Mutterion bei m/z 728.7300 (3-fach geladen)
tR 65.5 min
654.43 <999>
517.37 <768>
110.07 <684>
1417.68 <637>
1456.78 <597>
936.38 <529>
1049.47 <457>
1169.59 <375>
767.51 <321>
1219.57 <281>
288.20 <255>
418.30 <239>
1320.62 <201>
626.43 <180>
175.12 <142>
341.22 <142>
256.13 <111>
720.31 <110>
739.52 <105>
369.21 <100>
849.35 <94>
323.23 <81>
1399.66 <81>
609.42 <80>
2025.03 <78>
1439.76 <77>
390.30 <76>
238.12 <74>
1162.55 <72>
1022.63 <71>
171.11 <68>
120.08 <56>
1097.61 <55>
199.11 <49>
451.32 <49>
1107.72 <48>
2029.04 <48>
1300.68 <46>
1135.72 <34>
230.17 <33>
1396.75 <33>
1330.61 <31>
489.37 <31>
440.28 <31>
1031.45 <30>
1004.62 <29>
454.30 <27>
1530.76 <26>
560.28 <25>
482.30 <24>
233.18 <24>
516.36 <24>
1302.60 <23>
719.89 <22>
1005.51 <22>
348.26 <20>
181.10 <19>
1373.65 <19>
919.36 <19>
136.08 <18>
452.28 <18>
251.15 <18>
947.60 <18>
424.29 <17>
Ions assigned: 110.07 Imm-H, 171.11 int GI, 175.12 y1, 181.10 int PT-H2O, 199.11 int PT, 238.12 int PTG-H2O, 251.15 int HL, 256.13 int PTG, 369.21 int LPTG, 390.30 a1, 418.30 b1, 482.30 int PTGII, 489.37 a2, 517.37 b2, 560.28 y4, 626.43 a3, 654.43 b3, 720.31 y5, 739.52 a4, 767.51 b4, 849.35 y6, 919.36 y7-NH3, 936.38 y7, 947.60 b6-H2O, 1004.62 b7-H2O, 1022.63 b7, 1049.47 y8, 1107.72 a8, 1135.72 b8, 1162.55 y9, 1219.57 y10, 1302.60 y11-H2O, 1320.62 y11, 1399.66 y12-H2O, 1417.68 y12, 1530.76 y13
Proposed peptide: (tmtpro)-IVHLPTGIISEC(cam)QQER
Certainty: confident, 99%
Runners-up: none
Elemental formula: C88[13C]7H159N25[15N]2O29S
Calculated monoisotopic mass: 2183.1693 Da
Precursor error: -0.5 ppm
Bonds covered: 13 of 15
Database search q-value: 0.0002
Protein's organism: Rattus norvegicus

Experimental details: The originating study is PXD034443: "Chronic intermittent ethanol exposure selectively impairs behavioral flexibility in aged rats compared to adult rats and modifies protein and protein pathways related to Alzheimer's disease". The sample originates from Rattus norvegicus. Recorded for this sample: material: hippocampus; time: aged (70 weeks old at start); tmt mix: ethanol gavage and water gavage rats; fraction: 8. Protein cleavage by trypsin. Instrument = Q Exactive HF.